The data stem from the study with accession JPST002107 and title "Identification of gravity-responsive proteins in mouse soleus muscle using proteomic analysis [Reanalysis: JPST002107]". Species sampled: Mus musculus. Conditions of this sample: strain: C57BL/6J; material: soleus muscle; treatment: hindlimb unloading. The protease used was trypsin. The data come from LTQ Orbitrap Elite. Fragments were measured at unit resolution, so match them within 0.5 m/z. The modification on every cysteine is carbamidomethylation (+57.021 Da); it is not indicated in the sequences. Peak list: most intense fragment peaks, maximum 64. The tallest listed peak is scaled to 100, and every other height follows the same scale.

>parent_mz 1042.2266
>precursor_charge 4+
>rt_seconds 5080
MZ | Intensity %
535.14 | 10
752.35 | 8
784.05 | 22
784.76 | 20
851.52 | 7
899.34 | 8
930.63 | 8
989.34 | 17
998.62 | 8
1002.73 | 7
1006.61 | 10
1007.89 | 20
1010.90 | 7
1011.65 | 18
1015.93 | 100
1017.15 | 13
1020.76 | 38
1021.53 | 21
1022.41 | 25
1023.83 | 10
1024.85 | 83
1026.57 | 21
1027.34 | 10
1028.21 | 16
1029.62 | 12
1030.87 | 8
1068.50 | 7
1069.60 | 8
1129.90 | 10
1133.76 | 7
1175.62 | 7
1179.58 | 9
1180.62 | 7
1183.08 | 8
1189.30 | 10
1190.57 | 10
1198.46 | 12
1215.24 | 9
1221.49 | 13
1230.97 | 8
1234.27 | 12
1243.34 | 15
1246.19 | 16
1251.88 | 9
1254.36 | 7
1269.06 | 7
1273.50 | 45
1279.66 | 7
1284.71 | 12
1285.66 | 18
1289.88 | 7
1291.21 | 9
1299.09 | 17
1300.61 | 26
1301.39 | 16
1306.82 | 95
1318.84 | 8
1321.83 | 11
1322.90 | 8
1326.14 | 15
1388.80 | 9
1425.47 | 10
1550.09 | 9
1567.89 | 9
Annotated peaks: y14^2 784.05, b8 930.63, b18-H2O^2 1006.61, y8 1011.65, b18^2 1015.93, y9 1068.50, b20^2 1129.90, y20^2 1133.76, y21^2 1198.46, b22^2 1243.34, b23^2 1300.61, b35^3 1321.83, b12 1388.80, y26^2 1425.47, b28^2 1550.09
Best match: HLVGVCYTEEEAKALAEEVEVQDGPNDDGEM[+15.9949]FMRPGK (45%) or HLVGVCYTEEEAKALAEEVEVQDGPNDDGEMFM[+15.9949]RPGK (45%)